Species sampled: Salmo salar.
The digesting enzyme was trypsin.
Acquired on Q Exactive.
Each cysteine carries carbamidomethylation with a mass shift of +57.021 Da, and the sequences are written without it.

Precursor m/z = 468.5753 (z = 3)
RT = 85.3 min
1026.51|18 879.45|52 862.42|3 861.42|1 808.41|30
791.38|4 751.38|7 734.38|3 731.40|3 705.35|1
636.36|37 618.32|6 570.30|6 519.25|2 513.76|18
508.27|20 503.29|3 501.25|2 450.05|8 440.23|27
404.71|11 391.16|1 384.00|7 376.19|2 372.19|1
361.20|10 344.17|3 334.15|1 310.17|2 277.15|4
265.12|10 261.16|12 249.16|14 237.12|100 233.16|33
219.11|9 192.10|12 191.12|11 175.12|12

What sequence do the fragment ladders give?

The precursor is at m/z 468.5753, its charge is 3+, and its neutral mass is 1402.704 Da.

Reading the y ions from the C-terminus, with water plus a proton (19.018) as the start:
y1 175.12: +156.10 = R
y2 361.20: +186.08 = W
y3 508.27: +147.07 = F
y4 636.36: +128.09 = K
y5 751.38: +115.02 = D
y6 808.41: +57.03 = G
y7 879.45: +71.04 = A
y8 1026.51: +147.06 = F
The gap from the last y ion to the whole peptide (MH+) is 377.20, which corresponds to a gap (residues unknown)

The steps fix {377.20}FAGDKFWR, where a mass stands for residues that they leave open.

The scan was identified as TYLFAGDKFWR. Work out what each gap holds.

TYL weighs 377.195, for the gap of 377.20.
Its calculated mass is 1402.703 Da, and the precursor gives 1402.704.

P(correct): 99%
Ions assigned: 175.12 is y1 | 191.12 is int(FA-CO) | 219.11 is int(FA) | 233.16 is int(LF-CO) | 237.12 is a2 | 249.16 is int(YL-CO) | 261.16 is int(LF) | 265.12 is b2 | 277.15 is int(YL) | 310.17 is y4-NH3++ | 334.15 is int(FW) | 344.17 is y2-NH3 | 361.20 is y2 | 372.19 is int(AGDK) | 376.19 is y5++ | 391.16 is int(FAGD) | 404.71 is y6++ | 440.23 is y7++ | 508.27 is y3 | 513.76 is y8++ | 570.30 is y9++ | 636.36 is y4 | 751.38 is y5 | 791.38 is y6-NH3 | 808.41 is y6 | 862.42 is y7-NH3 | 879.45 is y7 | 1026.51 is y8